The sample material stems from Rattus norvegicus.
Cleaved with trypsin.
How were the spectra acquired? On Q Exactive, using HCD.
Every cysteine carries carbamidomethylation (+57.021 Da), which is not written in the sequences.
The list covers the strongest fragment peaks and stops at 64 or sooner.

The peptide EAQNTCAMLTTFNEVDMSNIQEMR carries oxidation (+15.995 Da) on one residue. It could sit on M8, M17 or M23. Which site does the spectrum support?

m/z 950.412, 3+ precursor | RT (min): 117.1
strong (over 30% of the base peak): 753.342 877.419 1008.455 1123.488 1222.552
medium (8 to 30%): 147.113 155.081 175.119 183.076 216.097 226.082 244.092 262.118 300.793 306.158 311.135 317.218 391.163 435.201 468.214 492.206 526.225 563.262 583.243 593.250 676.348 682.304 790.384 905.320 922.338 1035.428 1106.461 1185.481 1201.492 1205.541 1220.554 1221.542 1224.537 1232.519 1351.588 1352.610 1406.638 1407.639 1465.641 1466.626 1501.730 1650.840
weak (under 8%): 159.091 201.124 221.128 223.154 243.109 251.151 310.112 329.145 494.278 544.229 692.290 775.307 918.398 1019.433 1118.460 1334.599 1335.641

y8 at 1008.455, y9 at 1123.488 and y10 at 1222.552 can be matched with the modification on M8, but not with it on M17. There is a fit between y7 at 877.419, y9 at 1123.488 and y10 at 1222.552 and M8, and none between y7 at 877.419, y9 at 1123.488 and y10 at 1222.552 and M23. Site = M8; peptide = EAQNTCAM[Oxidation]LTTFNEVDMSNIQEMR.

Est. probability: 99%
Labelled peaks: 175.119: y1, 183.076: b2-H2O, 216.097: NT internal, 226.082: NE-H2O internal, 243.109: QN internal, 244.092: NE internal, 262.118: FN internal, 306.158: y2, 311.135: b3-H2O, 329.145: b3, 391.163: FNE internal, 435.201: y3, 492.206: TFNE internal, 526.225: b5-H2O, 544.229: b5, 563.262: y4, 676.348: y5, 775.307: b7, 790.384: y6, 877.419: y7, 905.320: b8-NH3, 922.338: b8, 1008.455: y8, 1035.428: b9, 1106.461: y9-NH3, 1118.460: b10-H2O, 1123.488: y9, 1205.541: y10-NH3, 1222.552: y10, 1351.588: y11, 1465.641: y12